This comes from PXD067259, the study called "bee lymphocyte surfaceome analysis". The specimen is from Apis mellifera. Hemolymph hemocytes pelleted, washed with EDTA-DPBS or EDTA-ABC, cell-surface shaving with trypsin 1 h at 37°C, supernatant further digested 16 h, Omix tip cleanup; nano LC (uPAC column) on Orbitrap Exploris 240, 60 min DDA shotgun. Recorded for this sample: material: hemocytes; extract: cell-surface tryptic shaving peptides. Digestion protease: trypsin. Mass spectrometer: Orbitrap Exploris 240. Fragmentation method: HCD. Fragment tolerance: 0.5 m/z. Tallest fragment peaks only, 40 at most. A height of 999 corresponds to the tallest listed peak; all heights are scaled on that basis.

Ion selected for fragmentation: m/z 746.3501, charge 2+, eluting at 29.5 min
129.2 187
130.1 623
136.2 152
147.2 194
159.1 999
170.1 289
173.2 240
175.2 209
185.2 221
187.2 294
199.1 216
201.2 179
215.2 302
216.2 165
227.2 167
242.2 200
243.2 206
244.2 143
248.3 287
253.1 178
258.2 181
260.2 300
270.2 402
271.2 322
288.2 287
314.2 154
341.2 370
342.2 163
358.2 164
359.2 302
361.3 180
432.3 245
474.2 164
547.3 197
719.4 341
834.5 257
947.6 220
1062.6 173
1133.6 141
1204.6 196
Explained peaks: 147.2 = y_1 | 248.3 = y_2 | 361.3 = y_3 | 432.3 = y_4 | 547.3 = y_5 | 719.4 = y_7 | 834.5 = y_8 | 947.6 = y_9 | 1062.6 = y_10 | 1133.6 = y_11 | 1204.6 = y_12 | 288.2 = b_2 | 359.2 = b_3 | 129.2 = y_1-H2O | 130.1 = y_1-NH3 | 270.2 = b_2-H2O | 341.2 = b_3-H2O | 260.2 = a_2
What it could be:
1) WTAADLDGDDALTK [firm]
Mods: none | Chemical formula: C64H98N16O25 | Precursor mass error: -2.2 ppm | Intensity explained: 48% | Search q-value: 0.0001 | Source protein: Reticulocalbin-3 (411647, A0A7M7R8D8) | Position in protein: 169-182 | Precursor neutral mass: 1490.686 Da